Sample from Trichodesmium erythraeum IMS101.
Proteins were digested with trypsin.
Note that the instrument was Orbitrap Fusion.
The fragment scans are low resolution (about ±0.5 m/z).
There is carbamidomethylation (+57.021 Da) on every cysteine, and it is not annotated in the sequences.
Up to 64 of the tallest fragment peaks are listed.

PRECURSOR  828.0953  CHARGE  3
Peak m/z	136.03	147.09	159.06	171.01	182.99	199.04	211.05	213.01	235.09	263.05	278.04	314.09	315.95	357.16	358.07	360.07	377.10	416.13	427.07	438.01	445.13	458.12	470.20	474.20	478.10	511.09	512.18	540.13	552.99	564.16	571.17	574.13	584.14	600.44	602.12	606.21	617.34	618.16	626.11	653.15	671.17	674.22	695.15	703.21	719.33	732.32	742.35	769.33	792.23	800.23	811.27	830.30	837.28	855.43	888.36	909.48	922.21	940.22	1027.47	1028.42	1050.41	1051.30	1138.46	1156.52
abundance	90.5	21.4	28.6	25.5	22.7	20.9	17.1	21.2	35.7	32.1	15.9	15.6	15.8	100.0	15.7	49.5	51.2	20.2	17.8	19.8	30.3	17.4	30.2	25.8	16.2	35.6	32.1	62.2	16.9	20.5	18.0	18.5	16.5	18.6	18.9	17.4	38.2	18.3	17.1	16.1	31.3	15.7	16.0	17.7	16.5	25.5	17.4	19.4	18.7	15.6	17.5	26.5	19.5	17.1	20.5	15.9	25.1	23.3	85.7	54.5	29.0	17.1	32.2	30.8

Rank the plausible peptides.
YVNYPVWQYLEPTPDFLPIK 99%

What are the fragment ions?
136.03 (imm(Y)); 147.09 (y1); 159.06 (imm(W)); 235.09 (a2); 263.05 (b2); 357.16 (y3); 358.07 (y3 13C); 360.07 (b3-NH3); 377.10 (b3); 470.20 (y4); 540.13 (b4); 617.34 (y5); 618.16 (y5 13C); 719.33 (b11-H2O++ or b6-NH3); 732.32 (y6); 922.21 (b7); 1027.47 (y9); 1028.42 (y9 13C); 1050.41 (b8); 1051.30 (b8 13C); 1156.52 (y10)

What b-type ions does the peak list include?
b2, b3, b4, b7 and b8.

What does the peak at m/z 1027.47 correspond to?
Identity of m/z 1027.47: y9 - the last 9 residues (PTPDFLPIK), charge 1+.

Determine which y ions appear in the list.
y1, y3, y4, y5, y6, y9 and y10.